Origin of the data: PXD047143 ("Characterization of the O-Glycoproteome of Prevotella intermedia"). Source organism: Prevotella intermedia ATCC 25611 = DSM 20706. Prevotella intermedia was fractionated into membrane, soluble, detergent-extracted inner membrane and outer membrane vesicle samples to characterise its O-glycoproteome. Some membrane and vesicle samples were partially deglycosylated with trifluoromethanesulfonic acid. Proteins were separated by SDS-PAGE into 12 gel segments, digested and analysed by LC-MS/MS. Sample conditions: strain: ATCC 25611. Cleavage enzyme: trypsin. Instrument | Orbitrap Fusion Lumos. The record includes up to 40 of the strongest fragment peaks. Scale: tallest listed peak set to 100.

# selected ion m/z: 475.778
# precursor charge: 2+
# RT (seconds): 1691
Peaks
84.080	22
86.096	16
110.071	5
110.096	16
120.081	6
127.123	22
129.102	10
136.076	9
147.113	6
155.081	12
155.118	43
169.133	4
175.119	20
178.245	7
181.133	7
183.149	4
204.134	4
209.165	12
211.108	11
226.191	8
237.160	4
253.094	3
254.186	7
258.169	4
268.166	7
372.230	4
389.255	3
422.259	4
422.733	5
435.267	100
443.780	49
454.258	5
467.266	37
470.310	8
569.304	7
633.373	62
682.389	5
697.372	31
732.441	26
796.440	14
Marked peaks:
84.08: imm(K-NH3)
86.10: imm(L/I)
127.12: a1
136.08: imm(Y)
155.12: b1
175.12: y1
226.19: a2
237.16: b2-NH3
254.19: b2
389.26: a3
443.78: precursor-CH4SO²⁺
467.27: precursor-NH3²⁺
470.31: y4-CH4SO
633.37: y5-CH4SO
697.37: y5
732.44: y6-CH4SO
796.44: y6
Possible peptides:
1) (+26)-KVYM(ox)IVR 0.85
Monoisotopic mass: 949.5419 Da
Bond coverage: 3 of 6
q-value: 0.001
Measured neutral mass: 949.541 Da
Order not shown by the fragments: Y3-V6